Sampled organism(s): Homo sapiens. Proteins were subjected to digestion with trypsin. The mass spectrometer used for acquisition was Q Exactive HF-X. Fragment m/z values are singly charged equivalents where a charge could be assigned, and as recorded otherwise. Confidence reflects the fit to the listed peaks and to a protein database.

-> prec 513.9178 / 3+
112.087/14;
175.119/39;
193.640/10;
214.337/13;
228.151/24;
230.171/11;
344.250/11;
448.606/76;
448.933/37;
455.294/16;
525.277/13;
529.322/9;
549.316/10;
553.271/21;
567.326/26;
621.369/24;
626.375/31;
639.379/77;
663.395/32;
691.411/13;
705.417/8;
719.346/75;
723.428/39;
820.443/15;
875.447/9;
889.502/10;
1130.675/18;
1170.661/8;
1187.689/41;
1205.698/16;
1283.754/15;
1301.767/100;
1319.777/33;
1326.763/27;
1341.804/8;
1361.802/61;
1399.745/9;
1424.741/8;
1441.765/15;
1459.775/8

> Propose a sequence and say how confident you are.
1. (+229.16)-RS(+79.97)PS(+79.97)PPPTRR: 99%

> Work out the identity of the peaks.
y1 = 175.12 | y4 = 529.32 | y5 = 626.38 | y6 = 723.43 | b1²⁺ = 193.64 | b2 = 553.27 | y6-H2O = 705.42 | y8-H3PO4 = 889.50 | b2-H3PO4 = 455.29 | b2-H3PO4²⁺ = 228.15 | b4-H3PO4 = 719.35 | a2 = 525.28 | internal PPPTR = 549.32 | imm(R-NH3) = 112.09 | whole tag = 230.17

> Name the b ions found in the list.
b1 and b2.

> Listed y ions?
y1, y4, y5 and y6.

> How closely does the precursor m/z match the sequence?
Referenced to the computed m/z of 513.9180, the error is -0.5 ppm.